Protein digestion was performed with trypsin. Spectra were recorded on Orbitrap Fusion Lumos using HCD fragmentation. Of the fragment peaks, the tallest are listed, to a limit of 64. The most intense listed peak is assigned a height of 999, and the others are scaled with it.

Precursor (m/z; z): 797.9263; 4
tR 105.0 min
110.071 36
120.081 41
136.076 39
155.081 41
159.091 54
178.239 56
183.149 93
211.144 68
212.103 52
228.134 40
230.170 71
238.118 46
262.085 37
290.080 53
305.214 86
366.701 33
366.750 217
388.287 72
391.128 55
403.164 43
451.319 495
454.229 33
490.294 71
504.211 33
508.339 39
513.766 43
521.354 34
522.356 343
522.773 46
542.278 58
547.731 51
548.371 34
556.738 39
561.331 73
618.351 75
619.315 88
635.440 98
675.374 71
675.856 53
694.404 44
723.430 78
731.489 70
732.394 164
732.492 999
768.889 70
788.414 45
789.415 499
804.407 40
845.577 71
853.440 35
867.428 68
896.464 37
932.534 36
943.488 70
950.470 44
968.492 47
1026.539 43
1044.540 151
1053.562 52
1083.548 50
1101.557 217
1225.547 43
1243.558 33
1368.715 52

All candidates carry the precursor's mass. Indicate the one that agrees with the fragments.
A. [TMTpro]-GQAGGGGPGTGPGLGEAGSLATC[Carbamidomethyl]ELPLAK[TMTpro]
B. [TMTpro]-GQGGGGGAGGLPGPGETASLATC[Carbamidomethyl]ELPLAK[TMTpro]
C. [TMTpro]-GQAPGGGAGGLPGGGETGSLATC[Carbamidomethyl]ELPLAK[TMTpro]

A. Totals of matched b and y ions: 16 for A, 8 for B and 9 for C.

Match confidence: 0.99
Interpreted peaks:
int(GP)	155.081
int(LP-CO)	183.149
int(LP)	211.144
int(GGP)	212.103
int(GLG)	228.134
int(TC[Carbamidomethyl])	262.085
int(C[Carbamidomethyl]E)	290.080
whole tag	305.214
y(4)^2	366.750
int(TC[Carbamidomethyl]E)	391.128
int(C[Carbamidomethyl]EL)	403.164
y(1)	451.319
int(PGLGE)	454.229
b(2)	490.294
int(TC[Carbamidomethyl]EL)	504.211
y(2)	522.356
b(3)	561.331
b(4)	618.351
y(3)	635.440
b(5)	675.374
b(6)	732.394
y(4)	732.492
b(7)	789.415
y(5)	845.577
b(9)	943.488
b(10)	1044.540
b(11)-H2O	1083.548
b(11)	1101.557
b(14)	1368.715